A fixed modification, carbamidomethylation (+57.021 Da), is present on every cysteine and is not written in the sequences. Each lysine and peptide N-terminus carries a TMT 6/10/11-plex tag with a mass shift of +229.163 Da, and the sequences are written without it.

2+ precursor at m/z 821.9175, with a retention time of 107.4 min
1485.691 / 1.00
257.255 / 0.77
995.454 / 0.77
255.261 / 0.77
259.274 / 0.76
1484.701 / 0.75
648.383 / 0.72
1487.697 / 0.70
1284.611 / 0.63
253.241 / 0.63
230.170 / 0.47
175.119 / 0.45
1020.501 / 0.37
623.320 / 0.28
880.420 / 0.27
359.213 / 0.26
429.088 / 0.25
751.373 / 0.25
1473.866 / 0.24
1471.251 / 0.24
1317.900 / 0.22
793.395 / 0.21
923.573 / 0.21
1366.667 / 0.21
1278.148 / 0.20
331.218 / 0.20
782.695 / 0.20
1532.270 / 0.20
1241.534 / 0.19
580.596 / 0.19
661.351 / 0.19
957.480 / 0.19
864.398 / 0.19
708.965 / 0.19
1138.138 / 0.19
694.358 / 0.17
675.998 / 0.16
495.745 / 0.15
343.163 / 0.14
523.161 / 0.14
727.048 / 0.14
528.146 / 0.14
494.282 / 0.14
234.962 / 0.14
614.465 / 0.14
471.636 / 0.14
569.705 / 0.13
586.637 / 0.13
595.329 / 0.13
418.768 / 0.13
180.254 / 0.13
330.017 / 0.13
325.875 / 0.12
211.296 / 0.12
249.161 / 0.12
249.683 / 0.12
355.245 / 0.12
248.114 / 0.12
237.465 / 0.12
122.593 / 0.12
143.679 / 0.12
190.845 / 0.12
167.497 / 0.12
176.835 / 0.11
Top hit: EYTAGEDQVFVR, probability 0.99
Calculated monoisotopic mass: 1641.8201 Da
Mass error: +0.2 ppm
Intensity explained: 30%
From protein: ubiquitinyl hydrolase 1 (MGAL_10B029267, A0A8B6GNA6)
Residues: 47-58
Protein's organism: Mytilus galloprovincialis
Precursor neutral mass: 1641.820 Da
Residues whose order the peaks leave open: Y2-T3, Q8-V11
Fragment annotation:
995.454: b7
648.383: y5
1284.611: y11
230.170: tag ion
175.119: y1
1020.501: y9
623.320: b3
880.420: b6
359.213: b1
751.373: b5
331.218: a1
694.358: b4
494.282: a2
595.329: a3

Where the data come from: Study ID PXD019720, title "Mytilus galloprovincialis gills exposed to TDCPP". The analysed material came from Mytilus galloprovincialis. Experimental condition: run type: fraction series; material: gills; mixed conditions: control, solvent control (acetone) and TDCPP 10 µg/L at 7 and 28 days; extract: high pH reversed-phase peptide fraction; fraction: fraction 1. Enzymatic digestion was performed using trypsin. MS used: LTQ Orbitrap Elite.